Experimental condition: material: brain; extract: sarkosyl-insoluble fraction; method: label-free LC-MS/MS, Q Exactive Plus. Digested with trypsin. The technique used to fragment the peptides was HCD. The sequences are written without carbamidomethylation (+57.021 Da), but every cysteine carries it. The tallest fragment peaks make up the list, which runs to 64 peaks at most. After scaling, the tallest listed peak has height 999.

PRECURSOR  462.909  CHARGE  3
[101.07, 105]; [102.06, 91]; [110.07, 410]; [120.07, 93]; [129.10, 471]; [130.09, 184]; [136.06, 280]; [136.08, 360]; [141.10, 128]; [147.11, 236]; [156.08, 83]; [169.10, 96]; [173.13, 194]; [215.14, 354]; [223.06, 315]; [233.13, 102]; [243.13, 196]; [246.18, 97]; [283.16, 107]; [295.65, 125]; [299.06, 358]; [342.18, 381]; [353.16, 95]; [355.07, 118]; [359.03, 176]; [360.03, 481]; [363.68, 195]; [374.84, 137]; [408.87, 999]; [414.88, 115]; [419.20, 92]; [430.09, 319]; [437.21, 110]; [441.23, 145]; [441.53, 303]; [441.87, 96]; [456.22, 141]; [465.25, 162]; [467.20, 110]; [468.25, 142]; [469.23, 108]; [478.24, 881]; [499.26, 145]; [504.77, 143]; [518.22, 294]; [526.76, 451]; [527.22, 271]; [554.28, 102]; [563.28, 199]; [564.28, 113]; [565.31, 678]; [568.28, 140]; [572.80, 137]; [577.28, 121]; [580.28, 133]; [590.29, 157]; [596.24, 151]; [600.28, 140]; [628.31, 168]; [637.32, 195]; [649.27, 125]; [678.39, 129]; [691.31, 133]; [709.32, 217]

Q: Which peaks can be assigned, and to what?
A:
102.06	imm E
110.07	imm H
129.10	y1-H2O
130.09	y1-NH3
147.11	y1
215.14	a2
243.13	b2
283.16	y5++
353.16	int. TNH
419.20	int. PPSH
465.25	y8++
467.20	int. TNHN
468.25	y4
564.28	y10-NH3++
565.31	y5
572.80	y10++
628.31	y11-H2O++
637.32	y11++
678.39	y6
691.31	b6-H2O
709.32	b6

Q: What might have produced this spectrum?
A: IETNHNLPPSHK (confidence 0.99)

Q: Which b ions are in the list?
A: b2 and b6.

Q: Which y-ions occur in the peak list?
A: y1, y4, y5, y6, y8, y10 and y11.